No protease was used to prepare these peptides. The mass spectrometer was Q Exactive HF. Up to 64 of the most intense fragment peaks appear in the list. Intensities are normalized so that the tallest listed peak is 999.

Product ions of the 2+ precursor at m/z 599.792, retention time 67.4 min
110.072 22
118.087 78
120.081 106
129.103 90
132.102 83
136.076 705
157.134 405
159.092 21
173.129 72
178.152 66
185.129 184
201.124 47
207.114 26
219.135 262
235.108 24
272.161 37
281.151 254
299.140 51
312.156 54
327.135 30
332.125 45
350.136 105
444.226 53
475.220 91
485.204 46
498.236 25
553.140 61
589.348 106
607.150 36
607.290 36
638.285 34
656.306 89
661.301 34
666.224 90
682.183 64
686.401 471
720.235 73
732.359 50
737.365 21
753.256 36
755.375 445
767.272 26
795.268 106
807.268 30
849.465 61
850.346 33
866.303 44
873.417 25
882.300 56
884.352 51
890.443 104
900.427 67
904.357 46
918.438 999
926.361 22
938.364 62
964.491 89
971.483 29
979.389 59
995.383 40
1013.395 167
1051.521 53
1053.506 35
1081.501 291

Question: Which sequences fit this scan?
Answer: KEWPDVYYV
How sure: 0.99
Competing matches: none in contention

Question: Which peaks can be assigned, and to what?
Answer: 118.087 y1; 136.076 Y immonium; 159.092 W immonium; 281.151 y2; 299.140 int. YY-CO; 312.156 int. PDV; 327.135 int. YY; 444.226 b3; 475.220 int. PDVY; 498.236 int. WPDV; 638.285 int. PDVYY; 656.306 b5; 737.365 b6-H2O; 755.375 b6; 890.443 a7; 900.427 b7-H2O; 918.438 b7; 1053.506 a8; 1081.501 b8

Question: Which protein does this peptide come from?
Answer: U6 snRNA (guanine-N(2))-methyltransferase THUMPD2 (THUMPD2, Q9BTF0), residues 318 to 326.